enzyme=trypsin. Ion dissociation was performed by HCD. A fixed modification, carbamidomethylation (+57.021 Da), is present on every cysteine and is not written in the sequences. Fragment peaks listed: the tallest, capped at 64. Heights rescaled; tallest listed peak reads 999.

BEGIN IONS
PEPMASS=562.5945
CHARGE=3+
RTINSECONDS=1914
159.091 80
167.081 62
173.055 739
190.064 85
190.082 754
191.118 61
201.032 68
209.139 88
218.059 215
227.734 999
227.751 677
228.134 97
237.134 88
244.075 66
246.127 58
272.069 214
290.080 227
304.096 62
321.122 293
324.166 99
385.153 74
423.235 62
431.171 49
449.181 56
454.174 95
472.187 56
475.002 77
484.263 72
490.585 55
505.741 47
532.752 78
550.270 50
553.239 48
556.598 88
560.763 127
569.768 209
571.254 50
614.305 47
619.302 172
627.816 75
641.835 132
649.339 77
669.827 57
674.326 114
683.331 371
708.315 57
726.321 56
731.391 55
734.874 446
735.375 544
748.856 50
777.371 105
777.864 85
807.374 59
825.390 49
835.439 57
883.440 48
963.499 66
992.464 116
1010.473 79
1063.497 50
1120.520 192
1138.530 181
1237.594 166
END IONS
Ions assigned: {"190.082": "y2 +GN", "321.122": "y3 +M", "449.181": "y4 +Q", "290.080": "b2 +EC", "726.321": "b6", "825.390": "b7 +V", "1010.473": "b9 +GQ", "505.741": "b9^2+", "1138.530": "b11 +AG", "569.768": "b11^2+", "1237.594": "b12 +V", "619.302": "b12^2+", "683.331": "b13^2+ +Q", "748.856": "b14^2+ +M", "173.055": "y2-17", "304.096": "y3-17", "431.171": "y4-18", "272.069": "b2-18", "385.153": "b3-18", "472.187": "b4-18", "571.254": "b5-18", "708.315": "b6-18", "807.374": "b7-18", "992.464": "b9-18", "1063.497": "b10-18", "1120.520": "b11-18", "560.763": "b11-18^2+", "674.326": "b13-18^2+", "209.139": "internal VH-28", "228.134": "internal VQ", "237.134": "internal VH", "324.166": "internal SVH", "423.235": "internal SVHV"}
ID: ECISVHVGQAGVQMGN
Posterior probability: 99%
Modified residues: only the fixed ones
Elemental formula: C68H112N22O24S2
Monoisotopic mass: 1684.7661 Da
Precursor mass error: -2.6 ppm
Explained intensity: 52%
Cleavages seen: 8 of 15
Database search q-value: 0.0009
Specificity: one end was not made by the enzyme
Order taken from the database: E1-C2, I3-H6, G8-Q9, A10-G11, G15-N16